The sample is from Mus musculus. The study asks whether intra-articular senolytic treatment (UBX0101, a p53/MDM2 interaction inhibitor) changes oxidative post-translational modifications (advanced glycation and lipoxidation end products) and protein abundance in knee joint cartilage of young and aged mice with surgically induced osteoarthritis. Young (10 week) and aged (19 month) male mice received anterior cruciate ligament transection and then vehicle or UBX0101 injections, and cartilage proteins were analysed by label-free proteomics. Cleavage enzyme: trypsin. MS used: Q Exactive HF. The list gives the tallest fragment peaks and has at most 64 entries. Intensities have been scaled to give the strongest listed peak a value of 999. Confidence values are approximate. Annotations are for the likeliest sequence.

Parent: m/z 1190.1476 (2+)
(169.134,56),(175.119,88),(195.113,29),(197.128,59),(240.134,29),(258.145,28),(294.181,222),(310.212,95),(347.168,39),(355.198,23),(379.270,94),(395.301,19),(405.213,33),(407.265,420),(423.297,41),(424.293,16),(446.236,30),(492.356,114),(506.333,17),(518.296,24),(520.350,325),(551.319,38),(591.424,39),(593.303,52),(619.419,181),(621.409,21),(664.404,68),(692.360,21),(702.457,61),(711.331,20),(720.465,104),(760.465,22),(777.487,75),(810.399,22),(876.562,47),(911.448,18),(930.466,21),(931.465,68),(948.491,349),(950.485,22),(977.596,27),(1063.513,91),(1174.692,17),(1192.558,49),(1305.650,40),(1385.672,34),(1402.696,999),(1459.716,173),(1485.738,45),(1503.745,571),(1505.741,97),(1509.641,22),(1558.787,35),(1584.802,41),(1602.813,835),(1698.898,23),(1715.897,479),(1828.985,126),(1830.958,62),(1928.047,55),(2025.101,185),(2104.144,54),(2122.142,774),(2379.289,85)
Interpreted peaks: y1 = 175.119; y3 = 347.168; y4 = 446.236; y5 = 593.303; y8 = 948.491; y9 = 1063.513; y10 = 1192.558; y11 = 1305.650; y12 = 1402.696; y13 = 1503.745; y14 = 1602.813; y15 = 1715.897; y16 = 1828.985; y17 = 1928.047; y18 = 2025.101; y19 = 2122.142; b2 = 258.145; b3 = 355.198; b5 = 551.319; b6 = 664.404; b7 = 777.487; b8 = 876.562; b9 = 977.596; y8-17 = 931.465; y12-17 = 1385.672; y13-18 = 1485.738; y14-18 = 1584.802; y19-18 = 2104.144; b2-18 = 240.134; b7-17 = 760.465; precursor = 2379.289; PV-28 internal = 169.134; PP internal = 195.113; PV internal = 197.128; PPV internal = 294.181; PVL internal = 310.212; PPVL internal = 407.265; PVLI internal = 423.297; PPVLI internal = 520.350; PPVLIV internal = 619.419; PLEDQQ internal = 711.331
Putative peptide: KEPPVLIVTPLEDQQVFVGDR, probability 99%
PTMs: none
Chemical formula: C108H175N27O33
Share of listed intensity explained: 87%
Bonds covered: 16 of 20
Source protein: Myosin-binding protein C, fast-type (Mybpc2, Q5XKE0)
Organism: Mus musculus
Peptide ends: one end was not made by the enzyme
Order not shown by the fragments: K1-E2, Q14-V16, G19-D20